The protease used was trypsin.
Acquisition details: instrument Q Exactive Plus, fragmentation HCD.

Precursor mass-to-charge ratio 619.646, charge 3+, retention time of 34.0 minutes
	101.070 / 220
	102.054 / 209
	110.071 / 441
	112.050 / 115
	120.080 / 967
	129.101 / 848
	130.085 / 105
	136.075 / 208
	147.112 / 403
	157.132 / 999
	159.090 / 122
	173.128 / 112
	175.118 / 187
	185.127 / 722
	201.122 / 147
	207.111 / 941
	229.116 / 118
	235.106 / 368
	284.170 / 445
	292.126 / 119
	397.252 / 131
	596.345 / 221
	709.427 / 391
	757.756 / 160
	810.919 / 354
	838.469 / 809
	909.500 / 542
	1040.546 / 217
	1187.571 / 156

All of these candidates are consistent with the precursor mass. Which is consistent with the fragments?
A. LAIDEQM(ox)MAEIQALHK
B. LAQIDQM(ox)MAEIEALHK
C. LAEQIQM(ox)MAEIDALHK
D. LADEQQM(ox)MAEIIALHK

Best fit: A
Per candidate, the matched b and y ions number 10 for A, 4 for B, 4 for C and 4 for D.

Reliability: strong, 95%
Fragment ions:
101.070  Q immonium
102.054  E immonium
110.071  H immonium
129.101  y1-H2O
130.085  y1-NH3
147.112  y1
157.132  a2
185.127  b2
201.122  internal ID-CO
229.116  internal ID
284.170  y2
397.252  y3
596.345  y5
709.427  y6
838.469  y7
909.500  y8
1040.546  y9
1187.571  y10